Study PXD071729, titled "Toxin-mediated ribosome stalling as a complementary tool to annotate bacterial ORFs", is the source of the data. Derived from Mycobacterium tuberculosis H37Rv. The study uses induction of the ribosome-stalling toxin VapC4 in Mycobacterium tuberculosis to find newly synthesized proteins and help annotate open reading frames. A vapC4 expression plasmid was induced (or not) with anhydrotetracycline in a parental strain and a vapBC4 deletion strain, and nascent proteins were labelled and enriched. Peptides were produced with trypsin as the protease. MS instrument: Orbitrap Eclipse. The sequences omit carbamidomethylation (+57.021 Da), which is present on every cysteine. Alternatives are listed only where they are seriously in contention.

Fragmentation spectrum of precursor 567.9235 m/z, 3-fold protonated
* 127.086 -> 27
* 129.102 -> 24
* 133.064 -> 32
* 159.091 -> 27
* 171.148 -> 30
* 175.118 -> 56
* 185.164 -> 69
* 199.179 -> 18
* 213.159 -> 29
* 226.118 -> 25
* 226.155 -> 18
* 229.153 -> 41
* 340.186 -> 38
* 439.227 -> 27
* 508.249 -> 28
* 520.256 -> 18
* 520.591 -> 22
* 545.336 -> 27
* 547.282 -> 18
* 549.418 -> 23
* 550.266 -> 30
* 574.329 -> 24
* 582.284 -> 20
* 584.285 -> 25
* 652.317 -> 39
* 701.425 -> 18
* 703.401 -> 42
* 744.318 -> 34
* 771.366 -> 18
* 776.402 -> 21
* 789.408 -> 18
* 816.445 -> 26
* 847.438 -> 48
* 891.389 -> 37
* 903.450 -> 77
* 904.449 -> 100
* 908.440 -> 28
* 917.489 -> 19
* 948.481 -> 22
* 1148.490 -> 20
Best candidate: GPDGNIAWFCSQHGR
P(correct): 0.90
Other possibilities: none in contention
Formula: C73H104N24O22S
Matched intensity: 18%
Bonds covered: 5 of 14
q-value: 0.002
Source protein: Possible penicillin-binding protein (Rv1730c, P71988)
Protein positions: 498-512
Organism: Mycobacterium tuberculosis
Neutral mass: 1700.749 Da
Order not shown by the fragments: G1-I6, A7-W8, S11-G14
Peak labels:
127.086,a2
159.091,imm. W
175.118,y1
584.285,y5
744.318,y6
891.389,y7
1148.490,y9
Another precursor seems to contribute: WTAAMLASGAR [z=2] - y6 574.329, y8 776.402, y9 847.438, y10 948.481